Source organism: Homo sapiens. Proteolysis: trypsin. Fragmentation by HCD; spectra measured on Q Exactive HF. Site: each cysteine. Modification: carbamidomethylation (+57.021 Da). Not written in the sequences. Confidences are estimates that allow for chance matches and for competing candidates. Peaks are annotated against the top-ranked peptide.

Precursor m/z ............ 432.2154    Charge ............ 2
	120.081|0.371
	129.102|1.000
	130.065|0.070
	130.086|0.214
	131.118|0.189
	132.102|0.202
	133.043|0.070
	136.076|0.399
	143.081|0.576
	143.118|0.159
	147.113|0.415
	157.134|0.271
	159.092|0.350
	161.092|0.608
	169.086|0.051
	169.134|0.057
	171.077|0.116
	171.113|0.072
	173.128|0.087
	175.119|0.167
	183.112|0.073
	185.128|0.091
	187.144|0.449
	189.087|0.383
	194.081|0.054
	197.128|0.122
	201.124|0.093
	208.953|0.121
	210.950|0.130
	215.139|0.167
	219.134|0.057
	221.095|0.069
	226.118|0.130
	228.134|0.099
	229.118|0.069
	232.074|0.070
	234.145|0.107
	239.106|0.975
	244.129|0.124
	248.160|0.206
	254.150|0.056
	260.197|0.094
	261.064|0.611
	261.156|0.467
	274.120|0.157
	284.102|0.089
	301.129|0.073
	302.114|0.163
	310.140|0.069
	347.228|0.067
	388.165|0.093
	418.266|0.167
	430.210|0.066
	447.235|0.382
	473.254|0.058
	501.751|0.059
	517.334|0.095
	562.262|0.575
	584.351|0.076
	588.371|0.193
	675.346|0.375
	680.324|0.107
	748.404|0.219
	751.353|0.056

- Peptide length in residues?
  7 residues long.

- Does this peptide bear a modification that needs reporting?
  Negative.

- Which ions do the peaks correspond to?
  147.11: y(1) +K, 261.16: y(2) +N, 447.24: y(3) +W, 562.26: y(4) +D, 675.35: y(5) +I, 189.09: b(2) +ST, 129.10: y(1)-18, 130.09: y(1)-17, 244.13: y(2)-17, 430.21: y(3)-17, 171.08: b(2)-18, 161.09: a(2), 159.09: imm(W)

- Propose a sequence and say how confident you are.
  STIDWNK - 99%

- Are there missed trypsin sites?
  Zero.

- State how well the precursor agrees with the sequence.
  The calculated m/z is 432.2165, so the error is -2.6 ppm.

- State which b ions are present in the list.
  b2.

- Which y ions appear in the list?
  y1, y2, y3, y4 and y5.